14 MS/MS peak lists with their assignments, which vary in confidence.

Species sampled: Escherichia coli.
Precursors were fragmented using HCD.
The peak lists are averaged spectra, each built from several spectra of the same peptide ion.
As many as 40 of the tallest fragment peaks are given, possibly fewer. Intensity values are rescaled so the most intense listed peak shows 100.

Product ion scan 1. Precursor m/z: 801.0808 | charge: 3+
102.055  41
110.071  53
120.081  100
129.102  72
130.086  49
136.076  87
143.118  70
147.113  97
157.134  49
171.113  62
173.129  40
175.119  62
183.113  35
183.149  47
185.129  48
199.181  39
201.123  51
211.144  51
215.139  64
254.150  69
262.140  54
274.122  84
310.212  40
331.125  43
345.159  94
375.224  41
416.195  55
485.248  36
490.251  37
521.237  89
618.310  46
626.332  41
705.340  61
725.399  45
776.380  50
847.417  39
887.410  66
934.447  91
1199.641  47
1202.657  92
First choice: LC[Carbamidomethyl]AAPLVEGTLAATVSAASGADIDK
Probability correct: 99%
Matched intensity: 46%
Fragment matches:
mz,ion
147.113,y1
345.159,b3
934.447,y10
274.122,b2
129.102,y1-H2O
705.340,y7
416.195,b4
262.140,y2
776.380,y8
130.086,y1-NH3
618.310,y6
725.399,b7
331.125,internal-SGAD
626.332,b6
375.224,y3
102.055,immonium E
310.212,internal-PLV
847.417,y9
490.251,y4

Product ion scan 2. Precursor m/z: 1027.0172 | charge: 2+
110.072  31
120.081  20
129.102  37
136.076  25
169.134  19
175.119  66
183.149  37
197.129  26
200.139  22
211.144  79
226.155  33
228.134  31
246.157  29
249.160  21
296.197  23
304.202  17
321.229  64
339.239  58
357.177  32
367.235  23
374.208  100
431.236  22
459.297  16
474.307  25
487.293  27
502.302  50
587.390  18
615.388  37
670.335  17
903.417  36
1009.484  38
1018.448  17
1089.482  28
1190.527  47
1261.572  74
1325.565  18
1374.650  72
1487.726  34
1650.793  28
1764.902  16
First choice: KPLYILATADEETSM[Oxidation]AGAR
Probability correct: 90%
Matched intensity: 63%
Fragment matches:
mz,ion
374.208,internal-PLY
1261.572,y13-CH4SO
1374.650,y14-CH4SO
175.119,y1
321.229,b3-H2O
339.239,b3
502.302,b4
1190.527,y12-CH4SO
615.388,b5
903.417,y9-CH4SO
1487.726,y15-CH4SO
226.155,b2
246.157,y2
1650.793,y16-CH4SO
1089.482,y11-CH4SO
487.293,internal-PLYI
136.076,immonium Y
474.307,a4
1325.565,y13
587.390,a5
1018.448,y10-CH4SO

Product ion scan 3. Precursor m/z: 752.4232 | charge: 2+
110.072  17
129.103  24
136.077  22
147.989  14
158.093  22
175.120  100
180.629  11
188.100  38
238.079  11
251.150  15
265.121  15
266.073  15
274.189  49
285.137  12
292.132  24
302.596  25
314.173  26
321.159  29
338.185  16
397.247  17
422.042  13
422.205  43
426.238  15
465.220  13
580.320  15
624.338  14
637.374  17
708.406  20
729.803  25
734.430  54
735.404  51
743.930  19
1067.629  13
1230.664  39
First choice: LHGENIPARLEVR
Probability correct: 90%
Matched intensity: 30%
Fragment matches:
mz,ion
175.120,y1
274.189,y2
1230.664,b11
158.093,y1-NH3
110.072,immonium H
251.150,b2
1067.629,y9

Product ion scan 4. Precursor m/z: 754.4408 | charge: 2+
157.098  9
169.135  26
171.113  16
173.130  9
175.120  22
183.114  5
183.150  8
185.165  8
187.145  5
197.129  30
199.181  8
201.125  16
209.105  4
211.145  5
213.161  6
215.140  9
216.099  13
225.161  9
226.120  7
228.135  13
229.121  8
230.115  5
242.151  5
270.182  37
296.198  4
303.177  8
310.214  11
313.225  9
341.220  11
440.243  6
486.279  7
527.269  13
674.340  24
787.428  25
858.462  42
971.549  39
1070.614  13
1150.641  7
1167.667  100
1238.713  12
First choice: LGVAPVLALFSHQR
Probability correct: 99%
Matched intensity: 81%
Fragment matches:
mz,ion
1167.667,y10
858.462,y7
971.549,y8
270.182,b3
197.129,internal-PV
169.135,internal-PV-CO
787.428,y6
674.340,y5
175.120,y1
171.113,b2
228.135,internal-GVA
527.269,y4
1070.614,y9
1238.713,y11
310.214,internal-PVL
341.220,b4
157.098,internal-GV
313.225,a4
303.177,y2
185.165,internal-VL-CO
1150.641,y10-NH3
486.279,y8²⁺
440.243,y3
213.161,internal-VL

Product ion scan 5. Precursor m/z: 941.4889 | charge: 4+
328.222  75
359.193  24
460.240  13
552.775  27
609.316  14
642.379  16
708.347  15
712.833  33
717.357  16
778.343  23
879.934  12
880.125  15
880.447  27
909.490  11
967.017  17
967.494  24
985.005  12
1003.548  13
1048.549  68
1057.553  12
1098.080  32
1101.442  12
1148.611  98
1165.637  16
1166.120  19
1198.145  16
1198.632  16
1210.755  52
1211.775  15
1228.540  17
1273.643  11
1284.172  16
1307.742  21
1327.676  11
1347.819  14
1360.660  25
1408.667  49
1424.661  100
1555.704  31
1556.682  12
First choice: LDRPQN[Deamidated]ELHLSEPDLPLWLSTHLADIQAVTPDK
Probability correct: 90%
Matched intensity: 19%
Fragment matches:
mz,ion
552.775,b9²⁺
967.494,b8
359.193,y3
1166.120,y21²⁺ isotope
1165.637,y21²⁺
717.357,b12²⁺
609.316,b10²⁺
460.240,y4
1057.553,y10
879.934,b15²⁺
985.005,b17²⁺
1273.643,y23²⁺

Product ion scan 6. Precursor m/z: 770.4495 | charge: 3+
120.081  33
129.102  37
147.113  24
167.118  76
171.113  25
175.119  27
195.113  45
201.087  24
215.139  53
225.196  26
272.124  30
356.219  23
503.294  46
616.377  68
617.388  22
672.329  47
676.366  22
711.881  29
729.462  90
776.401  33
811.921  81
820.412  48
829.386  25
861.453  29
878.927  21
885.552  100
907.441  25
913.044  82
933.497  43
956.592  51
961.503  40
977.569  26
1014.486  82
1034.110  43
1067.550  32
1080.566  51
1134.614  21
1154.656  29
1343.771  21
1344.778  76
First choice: LEIEPGRFLVAQAGVLITQVR
Probability correct: 99%
Matched intensity: 41%
Fragment matches:
mz,ion
885.552,y8
729.462,y6
913.044,y17²⁺
616.377,y5
215.139,a2
956.592,y9
503.294,y4
1034.110,y19²⁺
120.081,immonium F
1154.656,b10
175.119,y1
977.569,y18²⁺
356.219,b3
617.388,y5 isotope

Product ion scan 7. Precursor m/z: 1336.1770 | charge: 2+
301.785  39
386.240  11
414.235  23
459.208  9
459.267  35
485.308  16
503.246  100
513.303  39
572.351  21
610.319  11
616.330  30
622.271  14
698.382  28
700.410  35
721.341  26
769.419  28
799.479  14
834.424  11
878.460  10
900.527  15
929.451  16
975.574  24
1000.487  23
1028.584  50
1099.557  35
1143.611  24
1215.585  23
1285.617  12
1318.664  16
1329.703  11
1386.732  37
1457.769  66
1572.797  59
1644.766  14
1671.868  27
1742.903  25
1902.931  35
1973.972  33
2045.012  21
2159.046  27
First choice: KGEVVNAAC[Carbamidomethyl]AVDAGSVDQTVQLGQVR
Probability correct: 99%
Matched intensity: 71%
Fragment matches:
mz,ion
1457.769,y14
1572.797,y15
1028.584,y9
513.303,b5
1386.732,y13
1099.557,b11
700.410,y6
1902.931,y18
459.267,y4
1973.972,y19
769.419,b8
698.382,b7
1671.868,y16
2159.046,y21
1742.903,y17
1143.611,y10
414.235,b4
1000.487,b10
572.351,y5
2045.012,y20
929.451,b9
485.308,a5
900.527,y8
799.479,y7
1285.617,b13
610.319,b6-NH3
1329.703,y12
386.240,a4

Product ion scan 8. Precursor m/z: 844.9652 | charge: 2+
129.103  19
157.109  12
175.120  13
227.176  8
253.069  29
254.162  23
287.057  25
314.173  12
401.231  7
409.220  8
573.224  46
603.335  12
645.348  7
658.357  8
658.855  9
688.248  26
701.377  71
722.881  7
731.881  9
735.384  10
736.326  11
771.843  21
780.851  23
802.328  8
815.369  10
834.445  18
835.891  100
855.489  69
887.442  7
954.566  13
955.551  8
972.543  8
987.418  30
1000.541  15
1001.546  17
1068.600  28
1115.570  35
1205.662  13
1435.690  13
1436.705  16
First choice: LIEQHNVPLHVAYR
Probability correct: 99%
Matched intensity: 29%
Fragment matches:
mz,ion
855.489,y7
1068.600,y9
834.445,b7
1205.662,y10
954.566,y8
175.120,y1
157.109,y1-H2O
603.335,y10²⁺
735.384,b6
658.855,y11-NH3²⁺
731.881,y12²⁺
409.220,y3
227.176,b2
645.348,y5
722.881,y12-H2O²⁺

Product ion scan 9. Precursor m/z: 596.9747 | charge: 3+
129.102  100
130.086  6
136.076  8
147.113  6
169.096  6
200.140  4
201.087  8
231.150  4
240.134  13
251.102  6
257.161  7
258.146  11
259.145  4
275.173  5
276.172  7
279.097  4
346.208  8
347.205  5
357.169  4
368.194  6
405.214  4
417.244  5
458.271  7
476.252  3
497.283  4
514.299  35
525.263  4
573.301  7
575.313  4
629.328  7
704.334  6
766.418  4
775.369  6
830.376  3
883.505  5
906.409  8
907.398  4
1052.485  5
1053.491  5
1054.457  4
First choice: LAERNVTVMAMDSVPR
Probability correct: 90%
Matched intensity: 14%
Fragment matches:
mz,ion
906.409,y8
458.271,y4
573.301,y5
775.369,y7
704.334,y6
883.505,b8
907.398,y8 isotope
766.418,b7-H2O

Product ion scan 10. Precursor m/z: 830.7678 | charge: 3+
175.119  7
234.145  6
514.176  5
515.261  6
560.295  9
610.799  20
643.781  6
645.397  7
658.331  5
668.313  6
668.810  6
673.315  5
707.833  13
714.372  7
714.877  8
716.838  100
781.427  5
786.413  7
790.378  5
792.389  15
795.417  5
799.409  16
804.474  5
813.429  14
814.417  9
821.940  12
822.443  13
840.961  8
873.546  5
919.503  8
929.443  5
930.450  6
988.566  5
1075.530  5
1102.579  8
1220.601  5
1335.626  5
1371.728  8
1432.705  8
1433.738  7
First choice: KVIGHLAHGN[Deamidated]LEYKHPYLEDR
Probability correct: 90%
Matched intensity: 19%
Fragment matches:
mz,ion
610.799,y9²⁺
792.389,y6
840.961,b15-H2O²⁺
175.119,y1
1433.738,b13
781.427,b14²⁺
1075.530,y18²⁺
1220.601,y9
929.443,y7

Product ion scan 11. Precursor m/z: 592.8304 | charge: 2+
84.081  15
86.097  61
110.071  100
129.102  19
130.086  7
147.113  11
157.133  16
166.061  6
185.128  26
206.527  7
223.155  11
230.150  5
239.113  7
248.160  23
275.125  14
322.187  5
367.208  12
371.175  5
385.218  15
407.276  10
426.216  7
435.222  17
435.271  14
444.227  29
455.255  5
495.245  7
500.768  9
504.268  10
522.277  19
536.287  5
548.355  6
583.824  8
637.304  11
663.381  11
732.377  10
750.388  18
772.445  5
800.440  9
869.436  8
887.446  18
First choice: LAIHLDHHTK
Probability correct: 99%
Matched intensity: 92%
Fragment matches:
mz,ion
110.071,immonium H
86.097,immonium L/I
444.227,y7²⁺
185.128,b2
248.160,y2
522.277,y4
129.102,y1-H2O
750.388,y6
887.446,y7
435.222,y7-H2O²⁺
157.133,a2
84.081,immonium K-NH3
385.218,y3
275.125,internal-HH
435.271,b4
367.208,y3-H2O
147.113,y1
663.381,b6
637.304,y5
407.276,a4
732.377,y6-H2O
504.268,y4-H2O
800.440,b7
500.768,y8²⁺
869.436,y7-H2O
583.824,precursor-H2O²⁺
239.113,internal-HT
130.086,y1-NH3
548.355,b5
536.287,y9²⁺
230.150,y2-H2O
772.445,a7
322.187,internal-AIH

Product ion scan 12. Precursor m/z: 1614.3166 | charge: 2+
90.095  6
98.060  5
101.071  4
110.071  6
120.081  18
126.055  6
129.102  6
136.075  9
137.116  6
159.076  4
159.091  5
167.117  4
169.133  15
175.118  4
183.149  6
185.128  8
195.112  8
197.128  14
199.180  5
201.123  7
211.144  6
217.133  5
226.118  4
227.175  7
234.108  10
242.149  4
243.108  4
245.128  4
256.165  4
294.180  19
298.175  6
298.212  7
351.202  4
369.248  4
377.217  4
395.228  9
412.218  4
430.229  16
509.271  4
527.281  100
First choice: LLAAVNQTLVSFDHPLTDGDEVAFFPPVTGG
Probability correct: 60%
Could also be: anything else (confidence 40%)
Fragment matches:
mz,ion
527.281,y6
294.180,internal-PPV
120.081,immonium F
430.229,y5
169.133,internal-PV-CO
197.128,internal-PV
234.108,y3
395.228,internal-PPVT
195.112,internal-PP
185.128,internal-LA
298.212,b3
201.123,internal-VT
227.175,b2
298.175,internal-PVT
110.071,immonium H
211.144,internal-PL
183.149,internal-PL-CO
199.180,a2
217.133,internal-FP-CO
245.128,internal-FP
242.149,internal-AAV
509.271,y6-H2O
369.248,b4
159.076,internal-TG
167.117,internal-PP-CO
101.071,immonium Q
412.218,y5-H2O
256.165,internal-LAA
243.108,internal-NQ

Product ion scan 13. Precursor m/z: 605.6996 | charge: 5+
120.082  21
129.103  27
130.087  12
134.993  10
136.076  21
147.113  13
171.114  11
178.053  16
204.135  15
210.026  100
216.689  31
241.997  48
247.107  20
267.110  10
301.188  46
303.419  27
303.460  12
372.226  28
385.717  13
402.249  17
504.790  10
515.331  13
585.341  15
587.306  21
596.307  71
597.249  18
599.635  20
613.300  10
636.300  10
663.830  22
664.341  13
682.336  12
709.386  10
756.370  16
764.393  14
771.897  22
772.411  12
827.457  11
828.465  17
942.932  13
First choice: KNHKEEMSQLTGQNSGDVN[Deamidated]VEINVAPGK
Probability correct: 70%
Could also be: KNHKEEMSQLTGQN[Deamidated]SGDVNVEINVAPGK (confidence 10%); anything else (confidence 20%)
The doubt is over which residue is modified.
Fragment matches (top candidate):
mz,ion
301.188,y3
372.226,y4
129.103,y1-H2O
663.830,b11²⁺
756.370,b13²⁺
585.341,y6
204.135,y2
942.932,b17²⁺
147.113,y1
664.341,b11²⁺ isotope
130.087,y1-NH3
827.457,y8
613.300,b10²⁺

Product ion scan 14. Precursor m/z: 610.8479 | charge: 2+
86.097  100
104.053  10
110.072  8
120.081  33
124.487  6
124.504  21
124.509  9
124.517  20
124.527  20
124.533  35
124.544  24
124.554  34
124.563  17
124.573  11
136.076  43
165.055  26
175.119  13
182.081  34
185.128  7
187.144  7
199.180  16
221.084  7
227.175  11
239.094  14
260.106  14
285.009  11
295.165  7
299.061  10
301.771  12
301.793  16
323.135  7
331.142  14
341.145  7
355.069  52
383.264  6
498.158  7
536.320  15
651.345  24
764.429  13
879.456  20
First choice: LIVGISGASGAIY
Probability correct: 90%
Matched intensity: 29%
Fragment matches:
mz,ion
86.097,immonium L/I
136.076,immonium Y
182.081,y1
199.180,a2
227.175,b2
295.165,y2
383.264,b4